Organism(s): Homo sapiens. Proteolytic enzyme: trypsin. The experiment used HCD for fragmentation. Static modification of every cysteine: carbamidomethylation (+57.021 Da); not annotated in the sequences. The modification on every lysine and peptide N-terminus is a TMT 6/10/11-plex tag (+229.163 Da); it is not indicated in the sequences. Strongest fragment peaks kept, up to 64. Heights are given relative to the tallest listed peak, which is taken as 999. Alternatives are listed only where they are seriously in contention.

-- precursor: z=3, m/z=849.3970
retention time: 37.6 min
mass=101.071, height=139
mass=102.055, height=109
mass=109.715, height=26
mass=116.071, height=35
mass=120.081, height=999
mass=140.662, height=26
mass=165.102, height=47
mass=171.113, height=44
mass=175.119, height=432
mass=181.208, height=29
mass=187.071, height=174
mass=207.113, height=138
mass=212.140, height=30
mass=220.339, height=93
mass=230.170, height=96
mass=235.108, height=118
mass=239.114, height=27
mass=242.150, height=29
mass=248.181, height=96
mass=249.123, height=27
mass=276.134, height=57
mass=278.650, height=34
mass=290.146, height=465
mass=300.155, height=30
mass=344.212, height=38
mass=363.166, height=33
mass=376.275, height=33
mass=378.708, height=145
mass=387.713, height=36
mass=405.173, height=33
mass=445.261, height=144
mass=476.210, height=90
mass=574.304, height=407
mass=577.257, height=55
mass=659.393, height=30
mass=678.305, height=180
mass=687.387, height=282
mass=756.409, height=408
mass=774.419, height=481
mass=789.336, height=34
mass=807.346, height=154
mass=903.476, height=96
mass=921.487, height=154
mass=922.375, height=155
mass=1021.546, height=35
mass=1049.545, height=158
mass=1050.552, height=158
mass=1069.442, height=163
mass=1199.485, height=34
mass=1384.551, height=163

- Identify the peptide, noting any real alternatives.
  NTEISFQLGEEFDETTADDR
Probability: 99%

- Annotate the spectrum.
  101.071: immonium Q; 102.055: immonium E; 120.081: immonium F; 171.113: int LG; 175.119: y1; 187.071: int GE; 207.113: int SF-CO; 230.170: intact tag; 235.108: int SF; 242.150: int QL; 276.134: int FQ; 290.146: y2; 300.155: int LGE; 344.212: b1; 363.166: int SFQ; 405.173: y3; 445.261: b2; 476.210: y4; 574.304: b3; 577.257: y5; 659.393: a4; 678.305: y6; 687.387: b4; 756.409: b5-H2O; 774.419: b5; 789.336: y7-H2O; 807.346: y7; 903.476: b6-H2O; 921.487: b6; 922.375: y8; 1021.546: a7; 1049.545: b7; 1050.552: b7 isotope; 1069.442: y9; 1384.551: y12

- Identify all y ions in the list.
  y1, y2, y3, y4, y5, y6, y7, y8, y9 and y12.